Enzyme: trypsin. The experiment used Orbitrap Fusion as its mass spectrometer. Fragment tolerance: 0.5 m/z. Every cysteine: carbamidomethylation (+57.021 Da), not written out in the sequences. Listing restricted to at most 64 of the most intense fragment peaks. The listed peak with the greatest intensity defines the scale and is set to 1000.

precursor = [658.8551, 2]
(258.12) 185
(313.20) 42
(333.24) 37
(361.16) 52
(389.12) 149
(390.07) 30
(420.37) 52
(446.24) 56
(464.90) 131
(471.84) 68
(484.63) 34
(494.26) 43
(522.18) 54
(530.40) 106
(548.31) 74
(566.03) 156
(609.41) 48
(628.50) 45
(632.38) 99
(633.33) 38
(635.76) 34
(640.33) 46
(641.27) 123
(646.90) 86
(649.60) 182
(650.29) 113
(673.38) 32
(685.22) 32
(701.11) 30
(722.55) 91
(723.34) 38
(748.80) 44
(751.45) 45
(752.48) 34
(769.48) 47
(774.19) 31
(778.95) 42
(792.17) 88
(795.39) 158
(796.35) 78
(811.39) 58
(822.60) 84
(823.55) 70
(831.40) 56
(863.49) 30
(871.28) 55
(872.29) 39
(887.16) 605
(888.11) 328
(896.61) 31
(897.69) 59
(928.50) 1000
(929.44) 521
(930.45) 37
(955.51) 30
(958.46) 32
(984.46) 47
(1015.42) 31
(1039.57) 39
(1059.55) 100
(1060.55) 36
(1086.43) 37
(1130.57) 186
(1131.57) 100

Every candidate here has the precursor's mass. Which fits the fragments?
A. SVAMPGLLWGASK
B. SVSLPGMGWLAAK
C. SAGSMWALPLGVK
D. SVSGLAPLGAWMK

A, i.e. SVAMPGLLWGASK. A count of matched b and y ions gives 13 for A, 6 for B, 0 for C and 5 for D.

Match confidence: firm
What each peak is:
mz,ion
258.12,b(3)
361.16,a(4)
389.12,b(4)
390.07,b(4) M+1
464.90,y(9)++
530.40,y(10)++
548.31,y(5)
566.03,y(11)++
649.60,p-H2O++
751.45,b(8)-H2O
769.48,b(8)
831.40,y(8)
928.50,y(9)
929.44,y(9) M+1
955.51,b(9)
1059.55,y(10)
1060.55,y(10) M+1
1130.57,y(11)
1131.57,y(11) M+1